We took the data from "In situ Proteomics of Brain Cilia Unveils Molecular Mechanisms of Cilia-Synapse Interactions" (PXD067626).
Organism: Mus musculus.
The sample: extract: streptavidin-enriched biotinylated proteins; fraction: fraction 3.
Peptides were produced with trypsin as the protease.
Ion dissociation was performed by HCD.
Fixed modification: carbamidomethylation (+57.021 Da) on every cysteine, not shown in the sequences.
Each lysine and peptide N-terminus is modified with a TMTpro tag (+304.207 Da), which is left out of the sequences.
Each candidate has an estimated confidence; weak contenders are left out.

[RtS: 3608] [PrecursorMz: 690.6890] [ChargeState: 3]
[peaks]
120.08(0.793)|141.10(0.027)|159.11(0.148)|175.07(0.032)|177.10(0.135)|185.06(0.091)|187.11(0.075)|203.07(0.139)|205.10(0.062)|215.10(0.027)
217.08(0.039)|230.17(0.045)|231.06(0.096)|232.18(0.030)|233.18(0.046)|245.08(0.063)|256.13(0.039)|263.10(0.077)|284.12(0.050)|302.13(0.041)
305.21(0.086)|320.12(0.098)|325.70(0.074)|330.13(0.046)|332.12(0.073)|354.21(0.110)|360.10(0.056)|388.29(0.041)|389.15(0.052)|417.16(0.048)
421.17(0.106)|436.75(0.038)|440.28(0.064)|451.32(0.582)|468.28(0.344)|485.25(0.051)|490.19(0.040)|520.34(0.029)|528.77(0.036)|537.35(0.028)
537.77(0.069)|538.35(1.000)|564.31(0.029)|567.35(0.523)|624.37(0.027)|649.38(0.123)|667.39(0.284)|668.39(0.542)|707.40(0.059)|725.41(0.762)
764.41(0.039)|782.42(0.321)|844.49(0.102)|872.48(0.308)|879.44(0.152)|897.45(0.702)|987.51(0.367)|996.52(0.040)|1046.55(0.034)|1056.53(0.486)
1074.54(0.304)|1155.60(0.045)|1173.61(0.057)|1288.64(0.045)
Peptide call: YVTGFDSVDDESK
How sure: 99%
Explained intensity: 92%
Organism: Mus musculus
Residues the ladder does not order: none
Assigned peaks: 120.08 (imm. F), 159.11 (int(SV-CO)), 175.07 (int(DS-CO)), 177.10 (int(GF-CO)), 185.06 (int(DS-H2O)), 187.11 (int(SV)), 203.07 (int(DS)), 205.10 (int(GF)), 215.10 (int(VD)), 217.08 (int(ES)), 231.06 (int(DD)), 245.08 (int(DE)), 263.10 (int(FD)), 284.12 (int(DSV-H2O)), 302.13 (int(DSV)), 305.21 (cleaved tag), 320.12 (int(GFD)), 330.13 (int(VDD)), 360.10 (int(DDE)), 417.16 (int(DSVD)), 421.17 (int(TGFD)), 440.28 (a1), 451.32 (y1), 468.28 (b1), 520.34 (y2-H2O), 538.35 (y2), 567.35 (b2), 649.38 (y3-H2O), 667.39 (y3), 668.39 (b3), 707.40 (b4-H2O), 725.41 (b4), 764.41 (y4-H2O), 782.42 (y4), 844.49 (a5), 872.48 (b5), 879.44 (y5-H2O), 897.45 (y5), 987.51 (b6), 996.52 (y6), 1046.55 (a7), 1056.53 (b7-H2O), 1074.54 (b7), 1155.60 (b8-H2O), 1173.61 (b8), 1288.64 (b9)